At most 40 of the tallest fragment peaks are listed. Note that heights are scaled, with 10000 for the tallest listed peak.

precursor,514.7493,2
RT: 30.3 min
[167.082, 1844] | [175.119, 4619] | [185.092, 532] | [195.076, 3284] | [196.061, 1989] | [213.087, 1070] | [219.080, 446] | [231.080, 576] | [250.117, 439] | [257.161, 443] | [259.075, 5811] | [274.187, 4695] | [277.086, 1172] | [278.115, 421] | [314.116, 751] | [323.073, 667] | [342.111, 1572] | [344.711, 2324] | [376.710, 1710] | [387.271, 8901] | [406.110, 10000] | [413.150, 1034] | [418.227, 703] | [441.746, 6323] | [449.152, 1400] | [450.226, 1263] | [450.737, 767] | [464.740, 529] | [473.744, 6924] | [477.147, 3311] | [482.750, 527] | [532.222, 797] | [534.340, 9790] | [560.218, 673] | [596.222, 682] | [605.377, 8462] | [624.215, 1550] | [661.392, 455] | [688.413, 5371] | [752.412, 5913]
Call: EM(ox)M(ox)AFLVR [99%]
Mods: oxidation on M2 and oxidation on M3 | Chemical formula: C44H73N11O13S2 | Precursor error: +0.9 ppm | Explained intensity: 71% | Bonds covered: 7 of 7 | Measured neutral mass: 1027.484 Da
Ions assigned:
[167.082, 1844] none | [175.119, 4619] y1+ | [185.092, 532] none | [195.076, 3284] none | [196.061, 1989] none | [213.087, 1070] b2-CH4SO+ | [219.080, 446] internal M(ox)A | [231.080, 576] none | [250.117, 439] none | [257.161, 443] y2-NH3+ | [259.075, 5811] b2-H2O+ | [274.187, 4695] y2+ | [277.086, 1172] b2+ | [278.115, 421] none | [314.116, 751] none | [323.073, 667] none | [342.111, 1572] none | [344.711, 2324] y6-CH4SO++ | [376.710, 1710] y6++ | [387.271, 8901] y3+ | [406.110, 10000] b3-H2O+ | [413.150, 1034] none | [418.227, 703] y7-CH4SO++ | [441.746, 6323] none | [449.152, 1400] none | [450.226, 1263] y7++ | [450.737, 767] none | [464.740, 529] none | [473.744, 6924] none | [477.147, 3311] b4-H2O+ | [482.750, 527] prec-CH4SO++ | [532.222, 797] none | [534.340, 9790] y4+ | [560.218, 673] none | [596.222, 682] none | [605.377, 8462] y5+ | [624.215, 1550] b5-H2O+ | [661.392, 455] none | [688.413, 5371] y6-CH4SO+ | [752.412, 5913] y6+

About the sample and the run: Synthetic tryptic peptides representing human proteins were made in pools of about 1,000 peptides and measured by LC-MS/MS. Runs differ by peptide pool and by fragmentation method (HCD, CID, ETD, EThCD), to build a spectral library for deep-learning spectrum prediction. Sample conditions: run type: standard; material: synthetic tryptic peptide pool. Acquisition details: instrument Orbitrap Fusion ETD, fragmentation HCD. The peptides are synthetic standards.